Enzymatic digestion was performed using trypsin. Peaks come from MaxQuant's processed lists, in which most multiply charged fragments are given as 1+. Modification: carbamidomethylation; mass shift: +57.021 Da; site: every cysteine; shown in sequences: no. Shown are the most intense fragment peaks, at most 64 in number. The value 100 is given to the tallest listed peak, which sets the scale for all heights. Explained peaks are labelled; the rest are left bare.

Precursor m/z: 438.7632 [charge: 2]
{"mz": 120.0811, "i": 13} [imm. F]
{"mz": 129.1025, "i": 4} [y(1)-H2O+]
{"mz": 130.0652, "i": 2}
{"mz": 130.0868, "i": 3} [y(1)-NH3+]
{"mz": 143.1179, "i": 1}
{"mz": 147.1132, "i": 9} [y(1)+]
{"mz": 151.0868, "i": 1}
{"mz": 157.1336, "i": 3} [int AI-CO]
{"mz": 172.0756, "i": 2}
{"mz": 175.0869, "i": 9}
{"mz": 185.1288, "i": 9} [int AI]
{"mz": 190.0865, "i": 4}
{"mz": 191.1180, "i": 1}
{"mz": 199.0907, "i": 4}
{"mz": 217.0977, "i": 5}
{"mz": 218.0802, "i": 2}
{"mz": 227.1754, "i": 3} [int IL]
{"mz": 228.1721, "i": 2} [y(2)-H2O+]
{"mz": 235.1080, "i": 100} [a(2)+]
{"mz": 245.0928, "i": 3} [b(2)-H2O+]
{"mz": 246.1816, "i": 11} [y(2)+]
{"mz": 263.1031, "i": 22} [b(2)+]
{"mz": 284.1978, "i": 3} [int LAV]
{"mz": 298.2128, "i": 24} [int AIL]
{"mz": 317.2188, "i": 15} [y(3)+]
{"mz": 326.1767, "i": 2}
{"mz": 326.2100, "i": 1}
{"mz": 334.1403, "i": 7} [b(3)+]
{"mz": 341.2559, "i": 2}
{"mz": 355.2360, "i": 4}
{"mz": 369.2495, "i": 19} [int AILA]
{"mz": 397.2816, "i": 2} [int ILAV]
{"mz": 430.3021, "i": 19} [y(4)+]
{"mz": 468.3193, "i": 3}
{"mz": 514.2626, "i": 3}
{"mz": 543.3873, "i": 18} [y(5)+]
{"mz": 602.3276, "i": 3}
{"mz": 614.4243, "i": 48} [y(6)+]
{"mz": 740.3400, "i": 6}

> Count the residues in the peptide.
Length: 8 residues.

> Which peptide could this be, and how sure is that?
* DFAILAVK - confident

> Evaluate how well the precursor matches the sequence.
The calculated m/z is 438.7631, so the error is +0.2 ppm.